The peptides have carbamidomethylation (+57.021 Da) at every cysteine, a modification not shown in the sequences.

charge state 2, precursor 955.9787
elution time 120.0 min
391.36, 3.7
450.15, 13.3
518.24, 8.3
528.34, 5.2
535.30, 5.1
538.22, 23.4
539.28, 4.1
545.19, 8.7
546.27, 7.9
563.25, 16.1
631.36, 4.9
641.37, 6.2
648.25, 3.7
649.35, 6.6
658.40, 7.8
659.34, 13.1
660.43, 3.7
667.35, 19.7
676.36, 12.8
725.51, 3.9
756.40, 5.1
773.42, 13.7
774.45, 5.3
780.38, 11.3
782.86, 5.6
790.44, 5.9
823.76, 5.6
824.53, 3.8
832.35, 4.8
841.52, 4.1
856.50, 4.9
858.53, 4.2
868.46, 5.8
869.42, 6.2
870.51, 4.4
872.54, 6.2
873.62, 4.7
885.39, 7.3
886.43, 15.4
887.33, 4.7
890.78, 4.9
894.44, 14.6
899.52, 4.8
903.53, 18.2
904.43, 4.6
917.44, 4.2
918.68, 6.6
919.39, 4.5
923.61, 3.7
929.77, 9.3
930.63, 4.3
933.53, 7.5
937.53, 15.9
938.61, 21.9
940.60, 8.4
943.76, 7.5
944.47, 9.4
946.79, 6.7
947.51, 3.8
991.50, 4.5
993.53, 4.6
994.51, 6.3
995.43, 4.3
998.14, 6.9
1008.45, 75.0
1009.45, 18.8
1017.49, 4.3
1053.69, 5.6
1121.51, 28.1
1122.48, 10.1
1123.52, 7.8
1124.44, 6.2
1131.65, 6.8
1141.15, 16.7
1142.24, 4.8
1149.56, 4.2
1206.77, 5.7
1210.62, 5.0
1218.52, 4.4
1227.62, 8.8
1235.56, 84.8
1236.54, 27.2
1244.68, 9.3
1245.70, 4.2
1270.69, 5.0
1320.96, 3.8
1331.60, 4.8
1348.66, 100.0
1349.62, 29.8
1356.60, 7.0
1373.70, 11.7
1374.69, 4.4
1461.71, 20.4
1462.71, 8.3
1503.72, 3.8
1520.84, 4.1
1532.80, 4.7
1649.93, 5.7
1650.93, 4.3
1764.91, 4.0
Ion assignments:
ion	m/z
y4	538.22
y5	667.35
y6	780.38
y7	894.44
y8	1008.45
y9	1121.51
y10	1235.56
y11	1348.66
y12	1461.71
y13	1532.80
b4	450.15
b5	563.25
b6	676.36
b7	790.44
b8	903.53
b9	1017.49
b10	1131.65
b11	1244.68
b12	1373.70
b13	1520.84
b14	1649.93
b15	1764.91
y5-H2O	649.35
y8-NH3	991.50
y10-NH3	1218.52
y11-NH3	1331.60
b5-H2O	545.19
b6-H2O	658.40
b6-NH3	659.34
b7-NH3	773.42
b8-H2O	885.39
b8-NH3	886.43
b11-NH3	1227.62
b12-NH3	1356.60
b13-NH3	1503.72
a5	535.30
y4 isotope	539.28
b6-NH3 isotope	660.43
b7-NH3 isotope	774.45
b8-NH3 isotope	887.33
b8 isotope	904.43
y8 isotope	1009.45
y9 isotope	1122.48
y10 isotope	1236.54
b11 isotope	1245.70
y11 isotope	1349.62
b12 isotope	1374.69
y12 isotope	1462.71
b14 isotope	1650.93
Assignment: YTNAILNINNLEFEDK 0.99
Mods: none; Monoisotopic mass: 1909.9422 Da; Precursor error: +0.4 ppm; Bonds covered: 13 of 15

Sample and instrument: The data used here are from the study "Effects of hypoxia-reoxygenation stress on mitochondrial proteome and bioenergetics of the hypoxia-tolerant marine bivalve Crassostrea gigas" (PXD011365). The sample derives from Magallana gigas. Sample conditions: material: gill mitochondria; extract: phosphoprotein-enriched mitochondrial proteins. The protein sample was treated with trypsin for digestion. Dissociation method: CID. Fragment tolerance: 0.5 m/z.